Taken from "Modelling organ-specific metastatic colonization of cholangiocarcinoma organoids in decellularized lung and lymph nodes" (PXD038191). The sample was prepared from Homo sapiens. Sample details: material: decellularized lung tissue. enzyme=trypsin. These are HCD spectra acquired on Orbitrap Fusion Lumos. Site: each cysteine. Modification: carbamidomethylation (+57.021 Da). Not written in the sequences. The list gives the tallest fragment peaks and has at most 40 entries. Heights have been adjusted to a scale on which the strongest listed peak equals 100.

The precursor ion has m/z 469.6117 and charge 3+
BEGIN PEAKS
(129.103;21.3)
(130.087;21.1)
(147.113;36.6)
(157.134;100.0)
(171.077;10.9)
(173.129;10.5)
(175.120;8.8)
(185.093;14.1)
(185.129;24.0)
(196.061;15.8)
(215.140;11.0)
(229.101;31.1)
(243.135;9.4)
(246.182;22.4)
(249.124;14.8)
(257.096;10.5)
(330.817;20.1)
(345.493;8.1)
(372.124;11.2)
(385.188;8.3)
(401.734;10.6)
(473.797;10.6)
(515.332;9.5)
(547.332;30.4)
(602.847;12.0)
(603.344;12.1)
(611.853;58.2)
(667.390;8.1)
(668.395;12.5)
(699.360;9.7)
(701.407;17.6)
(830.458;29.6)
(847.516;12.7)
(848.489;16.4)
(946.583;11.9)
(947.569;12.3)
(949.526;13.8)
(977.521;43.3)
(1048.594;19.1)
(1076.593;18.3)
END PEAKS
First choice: ALEFVARNLFVK
Confidence in the match: near certain, 99%
Lower-ranked matches: none in contention
Bond coverage: 7 of 11
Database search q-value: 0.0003
Protein's organism: Homo sapiens
Observed mass: 1405.813 Da
Stretches of unproven order: A6-F10
Fragment assignments: 157.134 = a2, 611.853 = y10++, 147.113 = y1, 547.332 = y9++, 185.129 = b2, 246.182 = y2, 129.103 = y1-H2O, 130.087 = y1-NH3, 847.516 = y7, 668.395 = y11++, 603.344 = y10-H2O++ iso1, 602.847 = y10-H2O++, 946.583 = y8, 215.140 = internal LE-CO, 473.797 = y8++, 243.135 = internal LE